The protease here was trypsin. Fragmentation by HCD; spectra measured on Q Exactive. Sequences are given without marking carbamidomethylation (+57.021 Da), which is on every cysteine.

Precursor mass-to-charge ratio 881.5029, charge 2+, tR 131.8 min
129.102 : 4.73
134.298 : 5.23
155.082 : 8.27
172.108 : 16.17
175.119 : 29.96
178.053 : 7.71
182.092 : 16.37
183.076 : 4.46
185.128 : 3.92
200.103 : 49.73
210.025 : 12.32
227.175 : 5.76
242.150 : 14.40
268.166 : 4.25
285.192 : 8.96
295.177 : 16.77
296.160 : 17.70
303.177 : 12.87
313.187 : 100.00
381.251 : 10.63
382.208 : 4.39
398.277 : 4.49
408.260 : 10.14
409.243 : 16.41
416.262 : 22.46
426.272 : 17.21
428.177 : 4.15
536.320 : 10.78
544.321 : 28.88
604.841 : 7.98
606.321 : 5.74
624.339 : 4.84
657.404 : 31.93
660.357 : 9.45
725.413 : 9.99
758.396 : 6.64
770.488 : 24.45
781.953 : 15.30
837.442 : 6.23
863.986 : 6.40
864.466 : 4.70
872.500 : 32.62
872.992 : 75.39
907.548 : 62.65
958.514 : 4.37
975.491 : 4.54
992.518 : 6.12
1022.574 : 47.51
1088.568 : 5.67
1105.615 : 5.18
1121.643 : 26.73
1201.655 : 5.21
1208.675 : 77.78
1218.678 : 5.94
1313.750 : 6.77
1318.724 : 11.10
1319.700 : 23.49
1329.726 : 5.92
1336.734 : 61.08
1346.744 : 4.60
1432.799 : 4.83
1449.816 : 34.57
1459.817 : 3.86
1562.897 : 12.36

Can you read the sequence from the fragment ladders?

Taking the precursor at m/z 881.5029 with its charge of 2+, we get a neutral mass of 1760.991 Da.

y ladder (C-terminus first), start = water + proton (19.018):
y1 175.119: +156.101 = R
y2 303.177: +128.058 = Q
y3 416.262: +113.085 = L/I
y4 544.321: +128.059 = Q
y5 657.404: +113.083 = L/I
y6 770.488: +113.084 = L/I
y7 907.548: +137.060 = H
y8 1022.574: +115.026 = D
y9 1121.643: +99.069 = V
y10 1208.675: +87.032 = S
y11 1336.734: +128.059 = Q
y12 1449.816: +113.082 = L/I
y13 1562.897: +113.081 = L/I
Whole peptide (MH+) minus the last y ion: 199.10 = a gap that may be A + Q (this step gives no order)

Start at 1.007 (a proton) and follow the b series from the N-terminus:
b2 200.103: +199.096 = a gap that may be A + Q (this step gives no order)
b3 313.187: +113.084 = L/I
b4 426.272: +113.085 = L/I
b? 992.518: +566.246 = a gap of unknown composition
b? 1218.678: +226.160 = maybe L/I + L/I
b? 1346.744: +128.066 = Q
b? 1459.817: +113.073 = L/I
Taking water and the last b ion from MH+ leaves 284.17 = a gap that may be Q + R (this step gives no order)

The steps fix [199.096]LLQSVDHLLQLQR, where a mass stands for residues that they leave open. Any L could be I.

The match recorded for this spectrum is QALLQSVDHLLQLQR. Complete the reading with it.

The gap of 199.096 is QA, calculated 199.096.
Its calculated mass is 1760.990 Da, and the precursor gives 1760.991.

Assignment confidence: secure
Peak identities: 313.187 (b3), 1208.675 (y10), 872.992 (p-17^2), 907.548 (y7), 1336.734 (y11), 200.103 (b2), 1022.574 (y8), 1449.816 (y12), 872.500 (p-18^2), 657.404 (y5), 175.119 (y1), 544.321 (y4), 1121.643 (y9), 770.488 (y6), 1319.700 (y11-17), 416.262 (y3), 296.160 (b3-17), 426.272 (b4), 295.177 (b3-18), 409.243 (b4-17), 182.092 (b2-18), 172.108 (a2), 781.953 (y13^2), 242.150 (internal LQ), 303.177 (y2), 1562.897 (y13), 1318.724 (y11-18), 536.320 (b5-18), 408.260 (b4-18), 725.413 (y12^2), 660.357 (y11-17^2), 285.192 (a3), 604.841 (y10^2), 837.442 (b8-18), 992.518 (b9), 1218.678 (b11), 1329.726 (b12-17), 227.175 (internal LL), 1088.568 (b10-17), 1201.655 (b11-17), 624.339 (b6-17), 1432.799 (y12-17), 1346.744 (b12), 975.491 (b9-17), 398.277 (a4), 183.076 (b2-17), 185.128 (internal AL), 1459.817 (b13)